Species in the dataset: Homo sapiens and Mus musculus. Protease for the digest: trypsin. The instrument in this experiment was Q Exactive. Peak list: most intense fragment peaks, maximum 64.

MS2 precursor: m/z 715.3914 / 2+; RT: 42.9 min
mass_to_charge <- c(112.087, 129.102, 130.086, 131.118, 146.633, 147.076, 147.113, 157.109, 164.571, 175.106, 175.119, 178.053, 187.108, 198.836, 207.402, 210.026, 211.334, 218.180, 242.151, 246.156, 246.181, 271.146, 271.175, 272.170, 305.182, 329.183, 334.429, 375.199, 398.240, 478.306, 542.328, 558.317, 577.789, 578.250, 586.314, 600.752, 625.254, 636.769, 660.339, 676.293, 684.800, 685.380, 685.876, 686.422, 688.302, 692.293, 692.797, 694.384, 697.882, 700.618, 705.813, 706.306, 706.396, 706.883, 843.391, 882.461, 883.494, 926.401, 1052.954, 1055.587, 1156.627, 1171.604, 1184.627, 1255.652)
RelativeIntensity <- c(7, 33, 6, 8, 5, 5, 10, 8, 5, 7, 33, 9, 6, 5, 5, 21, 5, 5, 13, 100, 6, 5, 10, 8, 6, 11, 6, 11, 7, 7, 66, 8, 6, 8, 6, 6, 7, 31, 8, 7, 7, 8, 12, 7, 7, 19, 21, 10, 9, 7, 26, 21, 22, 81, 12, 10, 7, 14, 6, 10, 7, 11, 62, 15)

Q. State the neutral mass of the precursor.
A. A neutral mass of 1428.768 Da follows from (m/z − 1.00728) × 2.

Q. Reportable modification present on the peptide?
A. Nope.

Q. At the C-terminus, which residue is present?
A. Residue: arginine (R).

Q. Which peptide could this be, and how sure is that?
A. LQSLKAEREEAR
Match confidence: 99%

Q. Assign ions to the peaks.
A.
112.087,Imm-R-NH3
157.109,y1-H2O
175.119,y1
242.151,b2
246.156,y2
329.183,b3
375.199,y3
586.314,y10-NH3^2
660.339,y5
706.396,p-H2O^2
706.883,p-NH3^2
843.391,y7-NH3
1055.587,b9
1156.627,a10
1171.604,y10-NH3
1184.627,b10
1255.652,b11